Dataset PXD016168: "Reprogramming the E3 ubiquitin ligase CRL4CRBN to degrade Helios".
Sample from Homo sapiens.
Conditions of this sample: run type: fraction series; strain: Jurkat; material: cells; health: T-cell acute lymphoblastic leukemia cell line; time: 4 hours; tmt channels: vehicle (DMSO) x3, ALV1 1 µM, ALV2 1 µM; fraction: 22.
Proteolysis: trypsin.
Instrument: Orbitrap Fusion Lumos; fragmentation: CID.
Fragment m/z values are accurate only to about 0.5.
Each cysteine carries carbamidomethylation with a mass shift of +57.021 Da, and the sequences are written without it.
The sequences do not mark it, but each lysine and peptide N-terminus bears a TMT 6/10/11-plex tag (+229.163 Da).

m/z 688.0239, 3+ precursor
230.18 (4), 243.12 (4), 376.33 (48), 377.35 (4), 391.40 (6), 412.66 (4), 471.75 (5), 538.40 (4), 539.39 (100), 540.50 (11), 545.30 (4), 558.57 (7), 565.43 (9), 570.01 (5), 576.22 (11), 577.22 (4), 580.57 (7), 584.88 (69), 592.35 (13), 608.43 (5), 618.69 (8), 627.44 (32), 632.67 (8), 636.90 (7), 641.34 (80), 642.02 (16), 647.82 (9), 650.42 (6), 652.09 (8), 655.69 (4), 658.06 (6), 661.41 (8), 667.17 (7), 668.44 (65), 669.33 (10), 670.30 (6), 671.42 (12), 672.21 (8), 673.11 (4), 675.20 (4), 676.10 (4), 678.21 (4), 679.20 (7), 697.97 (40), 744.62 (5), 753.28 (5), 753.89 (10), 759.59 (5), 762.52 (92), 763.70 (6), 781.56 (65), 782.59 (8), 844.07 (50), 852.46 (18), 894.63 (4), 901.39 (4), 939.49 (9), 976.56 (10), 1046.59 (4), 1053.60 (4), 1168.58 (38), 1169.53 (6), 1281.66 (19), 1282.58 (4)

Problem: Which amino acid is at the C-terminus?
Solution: The residue is lysine (K).

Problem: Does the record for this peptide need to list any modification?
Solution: Yes. On the peptide: oxidation on M2.

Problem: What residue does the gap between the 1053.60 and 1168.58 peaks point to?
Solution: It works out to 114.98, which fits aspartate (D) (residue mass 115.03).

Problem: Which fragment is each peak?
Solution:
  376.33 y1
  377.35 y1 iso1
  391.40 y4^2
  539.39 y2
  540.50 y2 iso1
  576.22 b8-18^2 or b8-17^2
  584.88 b8^2
  592.35 b3
  641.34 b9^2
  650.42 y3-18
  661.41 a4
  668.44 y3
  669.33 y3 iso1
  671.42 b4-18
  697.97 b10^2
  762.52 b11^2
  781.56 y4
  782.59 y4 iso1
  844.07 b12^2
  852.46 b5
  894.63 y5
  939.49 b6
  1053.60 b7
  1168.58 b8
  1169.53 b8 iso1
  1281.66 b9
  1282.58 b9 iso1

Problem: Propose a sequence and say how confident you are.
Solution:
* TM[+15.9949]NPYSNDILEYK, near certain, 99%

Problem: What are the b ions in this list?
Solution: b3, b5, b6, b7, b8, b9, b10, b11 and b12.